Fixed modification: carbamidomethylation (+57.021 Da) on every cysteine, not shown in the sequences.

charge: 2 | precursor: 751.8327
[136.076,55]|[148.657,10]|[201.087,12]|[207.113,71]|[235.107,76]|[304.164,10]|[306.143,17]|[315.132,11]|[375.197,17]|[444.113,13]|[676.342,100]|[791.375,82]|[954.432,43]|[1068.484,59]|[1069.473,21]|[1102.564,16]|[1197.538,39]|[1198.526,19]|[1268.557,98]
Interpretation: AYAENYDGMIAER, probability 0.99
Modified residues: none
Mass error: +0.1 ppm
Backbone bonds with an ion: 8 of 12
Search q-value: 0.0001
Protein: TGF-beta-activated kinase 1 and MAP3K7-binding protein 1-like (LOC113494824, A0A7E5VLN6)
Taxon: Trichoplusia ni
Neutral mass: 1501.651 Da
Order not shown by the fragments: A1-Y2, G8-I10, E12-R13
Fragment annotation:
y6	676.342
y11	1268.557
y7	791.375
b2	235.107
a2	207.113
y9	1068.484
imm(Y)	136.076
y8	954.432
y10	1197.538
b3	306.143
y3	375.197
internal AE	201.087
internal AEN	315.132
y2	304.164

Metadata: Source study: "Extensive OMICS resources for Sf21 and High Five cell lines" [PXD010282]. The study covers Spodoptera frugiperda and Trichoplusia ni. Sample details: strain: High Five; material: cells; extract: tryptic peptides, high pH reversed-phase prefractionated; method: MaxQuant Andromeda peak list, HCD FTMS. Peptides were generated by digestion with trypsin. Fragment peaks have been charge-reduced to 1+ wherever their charge could be determined.